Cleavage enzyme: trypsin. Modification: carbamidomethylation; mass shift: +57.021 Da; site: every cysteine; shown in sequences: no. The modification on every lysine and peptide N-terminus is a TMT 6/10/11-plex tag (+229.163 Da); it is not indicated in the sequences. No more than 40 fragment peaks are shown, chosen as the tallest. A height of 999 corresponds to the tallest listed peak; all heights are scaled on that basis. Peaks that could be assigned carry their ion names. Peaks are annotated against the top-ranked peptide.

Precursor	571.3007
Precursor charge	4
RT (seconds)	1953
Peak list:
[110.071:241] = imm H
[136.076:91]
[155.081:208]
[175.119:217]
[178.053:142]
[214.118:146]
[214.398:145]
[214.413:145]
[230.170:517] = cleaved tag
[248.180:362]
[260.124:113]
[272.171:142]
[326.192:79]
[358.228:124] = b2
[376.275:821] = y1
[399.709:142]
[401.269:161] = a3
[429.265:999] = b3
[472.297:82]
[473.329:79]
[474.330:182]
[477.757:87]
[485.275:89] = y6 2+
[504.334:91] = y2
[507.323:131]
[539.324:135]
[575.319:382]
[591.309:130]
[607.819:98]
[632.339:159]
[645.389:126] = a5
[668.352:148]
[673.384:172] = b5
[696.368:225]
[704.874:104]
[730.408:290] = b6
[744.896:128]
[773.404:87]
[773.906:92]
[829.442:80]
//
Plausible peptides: {"AGAPFGPGANPM[Oxidation]HGRDQK": "highly likely, 90%"}
Modified residues: oxidation on M12 | Calculated monoisotopic mass: 2281.1792 Da | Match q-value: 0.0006 | Precursor neutral mass: 2281.174 Da